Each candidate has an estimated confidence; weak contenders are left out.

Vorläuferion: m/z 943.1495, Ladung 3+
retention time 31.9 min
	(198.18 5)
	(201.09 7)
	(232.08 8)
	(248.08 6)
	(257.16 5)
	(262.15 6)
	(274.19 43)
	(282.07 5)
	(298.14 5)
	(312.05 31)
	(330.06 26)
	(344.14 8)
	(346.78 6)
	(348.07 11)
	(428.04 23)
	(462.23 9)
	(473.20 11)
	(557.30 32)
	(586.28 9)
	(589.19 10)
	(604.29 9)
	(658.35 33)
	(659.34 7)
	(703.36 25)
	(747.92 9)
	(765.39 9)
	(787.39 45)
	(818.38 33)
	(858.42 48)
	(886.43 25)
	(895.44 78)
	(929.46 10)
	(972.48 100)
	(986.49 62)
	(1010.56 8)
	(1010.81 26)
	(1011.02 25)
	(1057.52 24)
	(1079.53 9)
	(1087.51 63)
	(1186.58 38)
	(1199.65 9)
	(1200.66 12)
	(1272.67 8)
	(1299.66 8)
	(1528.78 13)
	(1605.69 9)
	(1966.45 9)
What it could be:
* VDLTAETIRVTAEEIEAGAAETPADVR - 90%
Monoisotopic mass: 2826.4247 Da | Error: +0.7 ppm | Intensity explained: 38% | Bond coverage: 11 of 26 | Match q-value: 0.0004 | Source protein: Histidinol dehydrogenase (hisD, Q9A5V1) | Observed mass: 2826.427 Da | Order not shown by the fragments: V1-T11, A12-E14, P23-D25, V26-R27
Marked peaks: 257.16 = y(2)-NH3, 274.19 = y(2), 557.30 = y(5), 658.35 = y(6), 787.39 = y(7), 858.42 = y(8), 929.46 = y(9), 986.49 = y(10), 1057.52 = y(11), 1186.58 = y(12), 1199.65 = b(11), 1200.66 = b(11) 13C, 1299.66 = y(13), 1528.78 = b(14)

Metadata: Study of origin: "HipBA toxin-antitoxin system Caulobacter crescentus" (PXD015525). Organism of origin: Caulobacter vibrioides NA1000. Conditions of this sample: strain: NA1000; material: cells; genotype: wild type; time: exponential phase; medium: PYE; extract: SCX fraction, IMAC phosphopeptide enrichment. The protease here was trypsin. For these measurements the instrument was Q Exactive and fragmentation was done by HCD.